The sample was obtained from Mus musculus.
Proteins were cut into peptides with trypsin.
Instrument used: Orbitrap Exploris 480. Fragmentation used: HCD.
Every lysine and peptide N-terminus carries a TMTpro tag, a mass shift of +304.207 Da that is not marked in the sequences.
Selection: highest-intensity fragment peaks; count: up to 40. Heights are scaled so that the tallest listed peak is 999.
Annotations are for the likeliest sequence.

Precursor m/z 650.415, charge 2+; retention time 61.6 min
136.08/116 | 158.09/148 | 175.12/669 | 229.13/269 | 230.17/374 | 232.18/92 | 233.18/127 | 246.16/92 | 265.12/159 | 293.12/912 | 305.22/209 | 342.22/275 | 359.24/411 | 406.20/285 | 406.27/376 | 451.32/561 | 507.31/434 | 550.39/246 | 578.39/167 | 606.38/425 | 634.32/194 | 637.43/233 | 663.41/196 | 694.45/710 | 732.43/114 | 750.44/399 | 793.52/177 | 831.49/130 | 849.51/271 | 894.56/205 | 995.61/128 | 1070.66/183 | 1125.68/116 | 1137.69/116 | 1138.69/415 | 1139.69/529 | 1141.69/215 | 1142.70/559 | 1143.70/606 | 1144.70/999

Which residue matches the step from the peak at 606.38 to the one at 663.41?
Here the gap is 57.03, a match for glycine (G) with its residue mass of 57.02.

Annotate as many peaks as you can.
305.22 tag ion | 406.27 b1+ | 451.32 y1+ | 507.31 b2+ | 550.39 y2+ | 578.39 a3+ | 606.38 b3+ | 637.43 y3+ | 663.41 b4+ | 694.45 y4+ | 732.43 b5-H2O+ | 750.44 b5+ | 793.52 y5+ | 831.49 b6-H2O+ | 849.51 b6+ | 894.56 y6+

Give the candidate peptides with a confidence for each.
TTVGSVK (prob. 0.99)